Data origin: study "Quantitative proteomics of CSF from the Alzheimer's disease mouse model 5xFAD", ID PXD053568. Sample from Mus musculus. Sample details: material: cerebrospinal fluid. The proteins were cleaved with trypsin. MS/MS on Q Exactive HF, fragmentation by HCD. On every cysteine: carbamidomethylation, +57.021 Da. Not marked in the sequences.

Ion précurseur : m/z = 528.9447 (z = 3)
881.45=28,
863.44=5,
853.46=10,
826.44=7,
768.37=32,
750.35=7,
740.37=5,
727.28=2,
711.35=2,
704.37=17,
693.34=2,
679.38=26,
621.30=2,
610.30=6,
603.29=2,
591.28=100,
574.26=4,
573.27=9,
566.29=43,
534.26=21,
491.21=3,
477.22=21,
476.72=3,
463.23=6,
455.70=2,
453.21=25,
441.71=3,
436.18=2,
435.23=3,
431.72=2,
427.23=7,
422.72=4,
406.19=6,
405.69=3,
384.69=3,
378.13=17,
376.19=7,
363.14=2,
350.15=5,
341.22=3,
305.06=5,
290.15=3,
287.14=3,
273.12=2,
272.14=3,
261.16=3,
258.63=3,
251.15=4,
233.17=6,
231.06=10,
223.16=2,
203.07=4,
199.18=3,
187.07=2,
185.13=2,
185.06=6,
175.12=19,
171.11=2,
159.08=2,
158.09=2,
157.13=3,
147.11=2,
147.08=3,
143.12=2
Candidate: PDHLFTGLIGGTSNR
ID confidence: firm, 99%
Alternatives: none
Calculated monoisotopic mass: 1583.8056 Da
Precursor error: +4.2 ppm
Backbone bonds with an ion: 10 of 14
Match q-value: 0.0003
Observed mass: 1583.812 Da
Order not fixed by the main ion series: P1-H3, G11-T12, S13-N14
Interpreted peaks: 143.12 = internal GL-28, 158.09 = y1-17, 159.08 = internal TG, 171.11 = internal GL, 175.12 = y1, 223.16 = internal HL-28, 233.17 = internal LF-28, 251.15 = internal HL, 258.63 = y5-18^2, 261.16 = internal LF, 272.14 = y2-17, 287.14 = y6-18^2, 341.22 = internal GLIG, 350.15 = b3, 376.19 = y3, 384.69 = b7^2, 435.23 = a4, 463.23 = b4, 534.26 = y5, 573.27 = y6-18, 574.26 = y6-17, 591.28 = y6, 610.30 = b5, 693.34 = b6-18, 704.37 = y7, 711.35 = b6, 740.37 = a7, 750.35 = b7-18, 768.37 = b7, 853.46 = a8, 863.44 = b8-18, 881.45 = b8